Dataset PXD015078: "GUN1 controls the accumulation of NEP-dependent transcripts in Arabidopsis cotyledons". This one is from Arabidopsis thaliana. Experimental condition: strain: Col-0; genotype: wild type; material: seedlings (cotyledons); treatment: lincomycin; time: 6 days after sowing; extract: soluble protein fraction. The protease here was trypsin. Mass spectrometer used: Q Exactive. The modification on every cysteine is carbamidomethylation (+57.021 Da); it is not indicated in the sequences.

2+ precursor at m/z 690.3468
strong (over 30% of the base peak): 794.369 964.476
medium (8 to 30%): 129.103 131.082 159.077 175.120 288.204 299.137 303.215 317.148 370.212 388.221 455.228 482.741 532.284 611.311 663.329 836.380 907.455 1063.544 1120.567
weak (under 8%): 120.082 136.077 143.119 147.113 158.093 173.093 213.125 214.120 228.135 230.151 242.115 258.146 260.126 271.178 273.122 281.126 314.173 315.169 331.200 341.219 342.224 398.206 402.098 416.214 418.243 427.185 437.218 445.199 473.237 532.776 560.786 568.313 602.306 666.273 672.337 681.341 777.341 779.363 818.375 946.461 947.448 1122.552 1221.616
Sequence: SATGVGIMMNDRK
Reliability: very high
Modifications: none | Chemical formula: C55H98N18O19S2 | Monoisotopic mass: 1378.6697 Da | Intensity explained: 77% | Bonds covered: 11 of 12 | Measured neutral mass: 1378.679 Da | Order not shown by the fragments: S1-A2
Ions assigned: 147.113 y1, 303.215 y2, 418.243 y3, 532.284 y4, 663.329 y5, 794.369 y6, 907.455 y7, 964.476 y8, 482.741 y8++, 1063.544 y9, 1120.567 y10, 560.786 y10++, 1221.616 y11, 611.311 y11++, 159.077 b2, 260.126 b3, 317.148 b4, 416.214 b5, 473.237 b6, 129.103 y1-H2O, 777.341 y6-NH3, 946.461 y8-H2O, 947.448 y8-NH3, 602.306 y11-H2O++, 242.115 b3-H2O, 299.137 b4-H2O, 398.206 b5-H2O, 455.228 b6-H2O, 568.313 b7-H2O, 131.082 a2, 388.221 a5, 681.341 precursor-H2O++, 173.093 internal AT, 214.120 internal GVG, 258.146 internal TGV, 315.169 internal TGVG